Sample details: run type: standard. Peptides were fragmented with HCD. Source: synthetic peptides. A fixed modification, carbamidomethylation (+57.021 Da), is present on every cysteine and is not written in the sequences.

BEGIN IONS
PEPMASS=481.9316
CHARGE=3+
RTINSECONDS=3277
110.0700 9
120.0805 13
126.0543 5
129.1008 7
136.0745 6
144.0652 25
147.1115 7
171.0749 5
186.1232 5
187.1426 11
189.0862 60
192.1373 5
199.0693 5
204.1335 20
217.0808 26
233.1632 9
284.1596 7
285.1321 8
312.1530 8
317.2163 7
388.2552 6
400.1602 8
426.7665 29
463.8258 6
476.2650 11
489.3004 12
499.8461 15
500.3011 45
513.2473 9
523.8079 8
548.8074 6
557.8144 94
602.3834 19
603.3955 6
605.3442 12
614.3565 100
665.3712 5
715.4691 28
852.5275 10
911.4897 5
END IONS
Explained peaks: {"614.3565": "y11++", "557.8144": "y10++", "189.0862": "a2+", "500.3011": "y9++", "426.7665": "y8++", "715.4691": "y7+", "217.0808": "b2+", "204.1335": "y2+", "602.3834": "y6+", "120.0805": "immonium F", "489.3004": "y5+", "852.5275": "y8+", "513.2473": "IDFH internal", "110.0700": "immonium H", "400.1602": "DFH internal", "285.1321": "FH internal", "312.1530": "b3-H2O+", "147.1115": "y1+", "129.1008": "y1-H2O+", "317.2163": "y3+", "388.2552": "y4+", "548.8074": "y10-H2O++", "199.0693": "b2-H2O+", "186.1232": "y2-H2O+"}
Possible identities:
1) DTIDFHLLTALGK - 0.99
Modified residues: none
Calculated monoisotopic mass: 1442.7769 Da
Share of listed intensity explained: 79%
Stretches of unproven order: D1-T2